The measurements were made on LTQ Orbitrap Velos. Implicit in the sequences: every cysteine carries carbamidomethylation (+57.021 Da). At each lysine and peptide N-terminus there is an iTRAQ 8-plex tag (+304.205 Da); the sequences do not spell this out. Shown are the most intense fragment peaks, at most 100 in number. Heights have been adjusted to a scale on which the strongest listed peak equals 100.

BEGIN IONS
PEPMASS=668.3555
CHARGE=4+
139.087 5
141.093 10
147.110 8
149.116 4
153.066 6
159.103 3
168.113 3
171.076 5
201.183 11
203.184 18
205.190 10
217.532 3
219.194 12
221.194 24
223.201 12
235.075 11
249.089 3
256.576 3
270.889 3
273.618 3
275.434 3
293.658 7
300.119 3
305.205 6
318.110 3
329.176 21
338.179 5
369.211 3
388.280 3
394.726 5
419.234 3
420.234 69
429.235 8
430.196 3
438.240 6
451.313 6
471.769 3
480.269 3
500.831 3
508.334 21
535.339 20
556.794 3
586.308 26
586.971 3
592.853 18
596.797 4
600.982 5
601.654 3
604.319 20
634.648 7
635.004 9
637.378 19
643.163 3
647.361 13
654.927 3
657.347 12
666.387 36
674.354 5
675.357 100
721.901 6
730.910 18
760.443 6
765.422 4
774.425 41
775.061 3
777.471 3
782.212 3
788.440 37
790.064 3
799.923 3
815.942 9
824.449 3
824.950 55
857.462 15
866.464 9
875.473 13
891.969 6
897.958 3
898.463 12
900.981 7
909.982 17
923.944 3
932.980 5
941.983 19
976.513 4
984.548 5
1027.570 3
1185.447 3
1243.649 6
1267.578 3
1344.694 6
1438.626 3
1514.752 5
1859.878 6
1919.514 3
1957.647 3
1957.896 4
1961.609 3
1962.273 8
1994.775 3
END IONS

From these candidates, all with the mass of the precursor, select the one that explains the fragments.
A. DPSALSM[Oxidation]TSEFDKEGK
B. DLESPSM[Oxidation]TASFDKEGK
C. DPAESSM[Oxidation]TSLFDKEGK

Answer: A
Per candidate, the matched b and y ions number 16 for A, 7 for B and 7 for C.

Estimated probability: 0.99
Identified fragments: 675.357: b4 | 420.234: b1 | 824.950: y9(2+) | 774.425: y8(2+) | 788.440: b5 | 666.387: y6(2+) | 586.308: b3-H2O | 508.334: y2 | 604.319: b3 | 535.339: y4(2+) | 941.983: y11(2+) | 637.378: y3 | 592.853: y5(2+) | 730.910: y7(2+) | 909.982: y11-CH4SO(2+) | 857.462: b6-H2O | 875.473: b6 | 647.361: a4 | 898.463: y10(2+) | 657.347: b4-H2O | 235.075: SM[Oxidation] internal | 815.942: y9-H2O(2+) | 866.464: y10-CH4SO(2+) | 760.443: a5 | 305.205: intact tag | 721.901: y7-H2O(2+) | 451.313: y1 | 932.980: y11-H2O(2+) | 765.422: y8-H2O(2+) | 249.089: M[Oxidation]T internal | 824.449: EFDK internal | 369.211: PSAL internal